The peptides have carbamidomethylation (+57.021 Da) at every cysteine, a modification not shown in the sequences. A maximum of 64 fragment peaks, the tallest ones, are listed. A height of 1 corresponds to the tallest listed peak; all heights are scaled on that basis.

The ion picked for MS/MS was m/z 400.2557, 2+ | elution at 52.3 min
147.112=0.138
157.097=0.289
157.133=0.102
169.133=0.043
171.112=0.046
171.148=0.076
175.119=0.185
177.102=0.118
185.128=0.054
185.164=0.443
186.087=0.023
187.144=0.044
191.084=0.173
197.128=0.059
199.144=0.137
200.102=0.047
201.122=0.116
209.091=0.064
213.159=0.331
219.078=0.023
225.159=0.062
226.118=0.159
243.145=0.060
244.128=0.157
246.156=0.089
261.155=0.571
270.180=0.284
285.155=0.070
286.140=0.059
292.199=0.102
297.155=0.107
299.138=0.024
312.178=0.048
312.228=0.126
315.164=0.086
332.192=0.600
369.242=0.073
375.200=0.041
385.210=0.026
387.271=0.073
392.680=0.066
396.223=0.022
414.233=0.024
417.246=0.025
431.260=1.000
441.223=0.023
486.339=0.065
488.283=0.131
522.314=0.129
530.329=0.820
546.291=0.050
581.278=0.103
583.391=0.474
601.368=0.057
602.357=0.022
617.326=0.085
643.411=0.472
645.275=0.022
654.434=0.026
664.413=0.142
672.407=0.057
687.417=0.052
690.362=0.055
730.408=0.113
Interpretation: GVIVVANK
Confidence in the match: very high, 99%
Calculated mass: 798.4963 Da
Error: +0.6 ppm
Cleavages seen: 6 of 7
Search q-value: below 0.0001
Source protein: GTPase Der (der, A0A1Z3N8K0)
Organism: Bdellovibrio bacteriovorus
Precursor neutral mass: 798.497 Da
Residues whose order the peaks leave open: G1-V2
Annotated peaks: 147.112 -> y1+, 157.097 -> b2+, 171.112 -> int(VA), 171.148 -> int(VV-CO), 185.164 -> int(VI-CO), 186.087 -> int(AN), 199.144 -> int(VV), 213.159 -> int(VI), 243.145 -> y2-H2O+, 244.128 -> y2-NH3+, 261.155 -> y2+, 270.180 -> b3+, 285.155 -> int(VAN), 312.228 -> int(VIV), 315.164 -> y3-NH3+, 332.192 -> y3+, 414.233 -> y4-NH3+, 431.260 -> y4+, 530.329 -> y5+, 643.411 -> y6+

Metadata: Recorded for this sample: organism: Bdellovibrio bacteriovorus; material: cells; extract: whole cell extract; method: Q Exactive, HCD, 120 min gradient. The digestion used trypsin. The spectra were recorded with HCD fragmentation.